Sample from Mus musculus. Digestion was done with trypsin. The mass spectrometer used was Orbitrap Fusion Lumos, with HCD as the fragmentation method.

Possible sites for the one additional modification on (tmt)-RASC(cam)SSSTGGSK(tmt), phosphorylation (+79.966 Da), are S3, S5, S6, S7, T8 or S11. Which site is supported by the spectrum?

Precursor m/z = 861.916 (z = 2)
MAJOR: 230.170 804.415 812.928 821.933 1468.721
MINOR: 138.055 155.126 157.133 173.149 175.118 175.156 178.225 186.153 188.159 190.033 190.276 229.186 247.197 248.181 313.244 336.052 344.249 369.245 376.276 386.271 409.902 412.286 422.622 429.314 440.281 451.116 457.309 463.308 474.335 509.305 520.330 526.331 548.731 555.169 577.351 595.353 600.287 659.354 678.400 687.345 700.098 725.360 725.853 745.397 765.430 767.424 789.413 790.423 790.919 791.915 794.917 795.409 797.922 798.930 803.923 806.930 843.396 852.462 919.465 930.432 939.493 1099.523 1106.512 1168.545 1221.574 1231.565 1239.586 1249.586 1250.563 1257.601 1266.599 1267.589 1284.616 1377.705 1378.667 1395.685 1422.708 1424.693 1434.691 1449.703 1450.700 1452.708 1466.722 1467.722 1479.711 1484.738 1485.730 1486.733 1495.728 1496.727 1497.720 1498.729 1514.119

The answer is S3, corresponding to (tmt)-RAS(ph)C(cam)SSSTGGSK(tmt). The ion evidence from y8 at 939.493 and y9 at 1099.523 matches a modified S3 and not a modification on S5. A modification at S3 accounts for y7 at 852.462, y8 at 939.493 and y9 at 1099.523, whereas one at S6 does not. Ion evidence (y6 at 765.430, y7 at 852.462 and y9 at 1099.523) fits S3, not S7.

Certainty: probable, 95%
Marked peaks: 230.170 is cleaved tag, 376.276 is y1, 386.271 is b1, 429.314 is a2, 440.281 is b2-NH3, 457.309 is b2, 463.308 is y2, 520.330 is y3, 526.331 is b3-H3PO4, 577.351 is y4, 678.400 is y5, 765.430 is y6, 812.928 is precursor-H3PO4^2+, 852.462 is y7, 939.493 is y8, 1099.523 is y9, 1168.545 is y10-H3PO4, 1239.586 is y11-H3PO4, 1249.586 is b11-H3PO4